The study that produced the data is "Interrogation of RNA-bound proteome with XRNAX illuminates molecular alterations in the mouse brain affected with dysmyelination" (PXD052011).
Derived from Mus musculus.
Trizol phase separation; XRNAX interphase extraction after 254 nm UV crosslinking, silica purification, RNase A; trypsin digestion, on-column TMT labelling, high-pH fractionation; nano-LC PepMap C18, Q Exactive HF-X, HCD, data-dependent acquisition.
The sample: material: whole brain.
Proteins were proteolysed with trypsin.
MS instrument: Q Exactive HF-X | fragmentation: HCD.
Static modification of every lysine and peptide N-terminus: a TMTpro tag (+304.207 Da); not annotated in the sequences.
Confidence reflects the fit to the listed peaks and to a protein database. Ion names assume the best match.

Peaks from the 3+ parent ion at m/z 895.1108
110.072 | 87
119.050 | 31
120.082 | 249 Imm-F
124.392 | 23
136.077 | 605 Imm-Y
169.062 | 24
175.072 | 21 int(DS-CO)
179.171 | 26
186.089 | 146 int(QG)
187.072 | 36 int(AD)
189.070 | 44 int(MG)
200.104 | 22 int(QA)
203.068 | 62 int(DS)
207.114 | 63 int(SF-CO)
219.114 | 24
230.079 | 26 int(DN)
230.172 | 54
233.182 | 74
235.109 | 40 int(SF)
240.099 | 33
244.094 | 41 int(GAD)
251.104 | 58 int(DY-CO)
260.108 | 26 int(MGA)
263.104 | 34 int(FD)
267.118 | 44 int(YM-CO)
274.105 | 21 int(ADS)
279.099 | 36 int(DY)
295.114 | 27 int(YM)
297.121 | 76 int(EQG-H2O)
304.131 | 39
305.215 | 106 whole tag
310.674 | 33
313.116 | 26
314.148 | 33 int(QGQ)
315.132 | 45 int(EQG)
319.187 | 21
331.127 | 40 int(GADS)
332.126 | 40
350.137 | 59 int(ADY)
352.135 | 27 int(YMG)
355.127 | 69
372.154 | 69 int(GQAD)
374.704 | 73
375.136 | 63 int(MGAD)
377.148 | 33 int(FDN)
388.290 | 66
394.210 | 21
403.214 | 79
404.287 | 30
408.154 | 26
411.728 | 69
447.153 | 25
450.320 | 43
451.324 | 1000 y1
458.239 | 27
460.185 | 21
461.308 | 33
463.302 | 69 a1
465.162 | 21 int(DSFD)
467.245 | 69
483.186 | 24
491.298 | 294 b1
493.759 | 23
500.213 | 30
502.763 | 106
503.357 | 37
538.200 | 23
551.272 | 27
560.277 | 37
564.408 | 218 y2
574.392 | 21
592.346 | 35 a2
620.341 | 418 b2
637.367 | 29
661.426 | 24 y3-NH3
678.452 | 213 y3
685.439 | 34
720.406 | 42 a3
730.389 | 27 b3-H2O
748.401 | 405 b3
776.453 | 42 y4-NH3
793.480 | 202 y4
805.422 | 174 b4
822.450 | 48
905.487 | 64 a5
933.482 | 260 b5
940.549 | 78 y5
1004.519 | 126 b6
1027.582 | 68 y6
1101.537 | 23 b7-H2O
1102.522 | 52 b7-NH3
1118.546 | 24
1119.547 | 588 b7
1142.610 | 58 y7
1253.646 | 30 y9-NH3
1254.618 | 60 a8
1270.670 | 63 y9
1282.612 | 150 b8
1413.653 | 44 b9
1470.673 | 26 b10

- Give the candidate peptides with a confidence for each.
  WEQGQADYMGADSFDNIK (99%)

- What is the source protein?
  Glycogenin-1 (Gyg1, Q9R062), residues 308 to 325.

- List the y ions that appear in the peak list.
  y1, y2, y3, y4, y5, y6, y7 and y9.

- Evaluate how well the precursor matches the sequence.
  Taking 895.1033 as the calculated m/z, the error equals +8.4 ppm.